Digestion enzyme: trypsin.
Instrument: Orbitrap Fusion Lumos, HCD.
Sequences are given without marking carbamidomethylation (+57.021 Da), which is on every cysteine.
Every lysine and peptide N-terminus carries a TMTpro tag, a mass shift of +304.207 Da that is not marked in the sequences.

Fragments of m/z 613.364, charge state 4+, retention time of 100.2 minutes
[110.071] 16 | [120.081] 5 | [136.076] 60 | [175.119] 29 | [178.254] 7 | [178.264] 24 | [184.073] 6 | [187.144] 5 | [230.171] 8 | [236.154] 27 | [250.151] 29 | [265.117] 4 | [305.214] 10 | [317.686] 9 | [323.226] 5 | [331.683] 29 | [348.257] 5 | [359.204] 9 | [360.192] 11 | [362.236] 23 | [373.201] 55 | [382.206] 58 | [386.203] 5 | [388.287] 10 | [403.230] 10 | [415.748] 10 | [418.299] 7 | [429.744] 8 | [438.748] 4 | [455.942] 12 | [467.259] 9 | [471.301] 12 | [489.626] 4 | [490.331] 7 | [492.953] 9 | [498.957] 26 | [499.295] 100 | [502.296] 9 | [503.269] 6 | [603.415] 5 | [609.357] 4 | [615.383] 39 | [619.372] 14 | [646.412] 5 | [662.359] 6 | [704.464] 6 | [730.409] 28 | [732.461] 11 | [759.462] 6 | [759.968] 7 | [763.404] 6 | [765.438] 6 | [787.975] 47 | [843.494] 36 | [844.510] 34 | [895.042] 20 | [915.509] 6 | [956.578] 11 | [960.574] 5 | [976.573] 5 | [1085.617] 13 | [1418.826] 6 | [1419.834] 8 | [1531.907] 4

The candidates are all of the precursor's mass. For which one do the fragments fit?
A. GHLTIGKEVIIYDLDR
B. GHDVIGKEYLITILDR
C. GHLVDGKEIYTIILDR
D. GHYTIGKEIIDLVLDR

Best fit: D

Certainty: very strong
Peak assignments:
110.071,immonium H
136.076,immonium Y
175.119,y1
250.151,b2++
265.117,internal-YT
305.214,whole tag
331.683,b3++
362.236,b1
373.201,b4-H2O++
382.206,b4++
386.203,y3-NH3
403.230,y3
429.744,b5-H2O++
438.748,b5++
455.942,b7+++
467.259,b6++
471.301,a2
490.331,internal-GK
498.957,b8+++
499.295,b2
502.296,y4
603.415,internal-IGK
615.383,y5
619.372,internal-GKE
662.359,b3
704.464,internal-TIGK
730.409,y6
732.461,internal-IGKE
759.462,y10++
759.968,y10++ M+1
763.404,b4
787.975,y11++
843.494,y7
844.510,y12++
895.042,y13++
915.509,b6-H2O
956.578,y8
976.573,y14++
1085.617,y9